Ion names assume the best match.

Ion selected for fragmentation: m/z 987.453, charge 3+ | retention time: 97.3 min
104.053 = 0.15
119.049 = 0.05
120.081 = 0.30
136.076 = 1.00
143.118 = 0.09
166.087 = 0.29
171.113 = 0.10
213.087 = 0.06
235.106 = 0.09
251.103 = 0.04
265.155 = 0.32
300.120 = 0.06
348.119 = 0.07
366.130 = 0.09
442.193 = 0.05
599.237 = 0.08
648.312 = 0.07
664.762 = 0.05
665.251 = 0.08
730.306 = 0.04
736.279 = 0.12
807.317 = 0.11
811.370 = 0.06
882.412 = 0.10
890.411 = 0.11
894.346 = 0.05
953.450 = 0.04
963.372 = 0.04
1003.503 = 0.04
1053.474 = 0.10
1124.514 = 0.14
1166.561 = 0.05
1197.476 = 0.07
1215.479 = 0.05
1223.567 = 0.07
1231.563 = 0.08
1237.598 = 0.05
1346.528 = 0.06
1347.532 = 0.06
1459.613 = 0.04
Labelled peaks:
104.053  imm M
120.081  imm F
136.076  imm Y
143.118  LG-CO internal
166.087  y1
171.113  LG internal
213.087  DP internal
235.106  SF internal
251.103  b2
265.155  y2
300.120  SDP internal
348.119  b3-H2O
366.130  b3
442.193  PDSAA internal
648.312  PHLDGQ internal
665.251  b6
736.279  b7
807.317  b8
894.346  b9
963.372  b10-H2O
1197.476  b12-H2O
1215.479  b12
1231.563  b24^2+
1346.528  b13
1347.532  b13 isotope
1459.613  b14
First choice: YSDPDSAASSFSMLLGNAPHLDGQYAVF 90%
PTMs: none | Chemical formula: C132H190N32O44S | Share of listed intensity explained: 78% | Backbone bonds with an ion: 12 of 27 | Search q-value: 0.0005 | Source protein: PPIase cyclophilin-type domain-containing protein (Mp_5g15470, A0AAF6BIN9) | Species: Marchantia polymorpha | Observed mass: 2959.337 Da | Order taken from the database: Y1-S2, P4-S6, S10-S12, L15-Q24, Y25-A26

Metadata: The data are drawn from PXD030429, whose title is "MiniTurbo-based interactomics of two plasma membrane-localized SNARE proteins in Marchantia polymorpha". Sample from Marchantia polymorpha. Proteolysis was carried out with trypsin. The spectra come from Q Exactive, and fragmentation was by HCD.